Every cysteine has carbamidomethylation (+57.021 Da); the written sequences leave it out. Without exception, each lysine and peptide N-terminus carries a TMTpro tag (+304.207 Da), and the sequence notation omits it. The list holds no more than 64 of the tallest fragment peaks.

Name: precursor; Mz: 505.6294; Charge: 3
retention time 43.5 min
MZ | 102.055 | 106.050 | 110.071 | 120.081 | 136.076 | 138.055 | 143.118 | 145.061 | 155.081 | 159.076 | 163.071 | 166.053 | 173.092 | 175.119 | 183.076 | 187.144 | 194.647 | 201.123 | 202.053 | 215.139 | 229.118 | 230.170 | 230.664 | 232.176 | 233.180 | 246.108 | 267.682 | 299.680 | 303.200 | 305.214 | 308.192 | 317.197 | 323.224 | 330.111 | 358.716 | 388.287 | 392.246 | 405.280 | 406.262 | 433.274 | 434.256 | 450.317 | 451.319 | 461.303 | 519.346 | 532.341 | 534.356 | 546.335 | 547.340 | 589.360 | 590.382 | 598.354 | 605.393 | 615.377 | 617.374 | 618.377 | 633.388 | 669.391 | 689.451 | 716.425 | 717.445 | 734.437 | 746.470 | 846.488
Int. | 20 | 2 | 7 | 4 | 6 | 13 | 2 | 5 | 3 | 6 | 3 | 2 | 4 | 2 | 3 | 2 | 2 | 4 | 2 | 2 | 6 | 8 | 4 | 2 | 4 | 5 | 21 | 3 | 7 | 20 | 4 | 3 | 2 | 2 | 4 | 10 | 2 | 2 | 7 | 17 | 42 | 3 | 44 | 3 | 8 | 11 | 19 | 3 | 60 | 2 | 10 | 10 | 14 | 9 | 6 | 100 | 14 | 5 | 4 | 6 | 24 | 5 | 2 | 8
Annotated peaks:
* 102.06 = imm. E
* 201.12 = int(VE-CO)
* 229.12 = int(VE)
* 267.68 = y2-CH4SO^2+
* 299.68 = y2^2+
* 305.21 = cleaved tag
* 406.26 = a1
* 434.26 = b1
* 451.32 = y1
* 519.35 = a2
* 534.36 = y2-CH4SO
* 547.34 = b2
* 590.38 = a3
* 598.35 = y2
* 605.39 = y3-CH4SO
* 618.38 = b3
* 669.39 = y3
* 689.45 = a4
* 717.45 = b4
* 734.44 = y4-CH4SO
* 846.49 = b5
Top hit: ELAVEAM[+15.9949]K
Match probability: 99%
Precursor mass error: -0.5 ppm | Matched intensity: 68% | Bond coverage: 7 of 7 | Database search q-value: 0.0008 | From protein: Filamin-binding LIM protein 1 (FBLIM1, Q8WUP2) | Neutral mass: 1513.866 Da | Stretches of unproven order: none

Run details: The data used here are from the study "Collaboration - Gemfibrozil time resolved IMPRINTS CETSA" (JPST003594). Material from Homo sapiens was analysed. The sample: strain: PC3; fraction: 7. The peptides result from digestion with trypsin. The peptide ions were fragmented by HCD; the mass spectrometer was Q Exactive.